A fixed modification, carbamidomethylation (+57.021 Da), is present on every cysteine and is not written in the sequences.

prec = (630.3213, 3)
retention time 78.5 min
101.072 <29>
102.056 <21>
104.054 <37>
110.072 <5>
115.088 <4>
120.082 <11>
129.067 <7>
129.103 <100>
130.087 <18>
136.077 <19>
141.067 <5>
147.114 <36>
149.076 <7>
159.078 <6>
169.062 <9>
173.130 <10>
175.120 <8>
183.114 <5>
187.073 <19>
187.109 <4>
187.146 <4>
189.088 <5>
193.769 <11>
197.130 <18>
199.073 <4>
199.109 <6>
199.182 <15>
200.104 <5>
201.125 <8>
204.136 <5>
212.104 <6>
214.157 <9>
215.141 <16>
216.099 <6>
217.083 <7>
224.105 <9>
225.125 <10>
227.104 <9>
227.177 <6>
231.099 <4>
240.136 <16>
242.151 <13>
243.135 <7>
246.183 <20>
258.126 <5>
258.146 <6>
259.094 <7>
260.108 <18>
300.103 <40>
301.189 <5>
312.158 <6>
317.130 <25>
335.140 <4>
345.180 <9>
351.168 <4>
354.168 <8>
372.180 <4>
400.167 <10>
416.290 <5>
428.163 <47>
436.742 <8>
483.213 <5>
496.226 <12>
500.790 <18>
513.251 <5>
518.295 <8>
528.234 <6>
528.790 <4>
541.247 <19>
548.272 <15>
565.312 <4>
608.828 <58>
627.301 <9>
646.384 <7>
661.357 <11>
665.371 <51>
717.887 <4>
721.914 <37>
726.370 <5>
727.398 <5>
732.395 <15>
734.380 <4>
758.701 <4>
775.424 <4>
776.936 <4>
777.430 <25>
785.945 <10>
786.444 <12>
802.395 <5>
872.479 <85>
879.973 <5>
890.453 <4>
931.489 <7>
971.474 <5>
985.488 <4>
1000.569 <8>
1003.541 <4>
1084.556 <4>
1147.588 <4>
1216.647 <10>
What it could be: {"EGMQLISEKPETEAVVK via the M+1 peak": "90%"}
Chemical formula: C81H138N20O29S | Share of listed intensity explained: 73% | Bond coverage: 15 of 16 | Protein: Spectrin beta chain, non-erythrocytic 1 (SPTBN1, Q01082) | Residues: 1336-1352 | Observed mass: 1887.942 Da (M+1 peak) | Residues the ladder does not order: T12-E13
Peak labels:
129.103 → y1-H2O
872.479 → y8
608.828 → y11^2
665.371 → y12^2
428.163 → b4-H2O
300.103 → b3-H2O
721.914 → y13^2
104.054 → immonium M
147.114 → y1
101.072 → immonium Q
317.130 → GMQ internal
777.430 → y14-NH3^2
102.056 → a1
246.183 → y2
541.247 → b5-H2O
187.073 → b2
500.790 → y9^2
260.108 → MQ internal
130.087 → y1-NH3
240.136 → EK-H2O internal
199.182 → LI-CO internal
242.151 → QL internal
786.444 → y14^2+i
173.130 → y3^2
1216.647 → y11
785.945 → y14^2
627.301 → PETEAV internal
227.104 → PE internal
169.062 → b2-H2O
214.157 → QL-CO internal
345.180 → SEK internal
201.125 → IS internal
1000.569 → y9
436.742 → y8^2
646.384 → y6
217.083 → SE internal
528.234 → PETEA internal
199.109 → PE-CO internal
159.078 → a2
227.177 → LI internal
258.146 → EK internal
879.973 → y16^2
189.088 → SE-CO internal
183.114 → IS-H2O internal
416.290 → y4
199.073 → SE-H2O internal
565.312 → y10^2
776.936 → y14-H2O^2
775.424 → y7
231.099 → ET internal

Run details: Source organism: Homo sapiens. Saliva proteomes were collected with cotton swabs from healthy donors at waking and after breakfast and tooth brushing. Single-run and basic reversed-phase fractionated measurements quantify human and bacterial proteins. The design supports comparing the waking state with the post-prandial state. Peptides were generated by digestion with trypsin. Acquired with HCD fragmentation.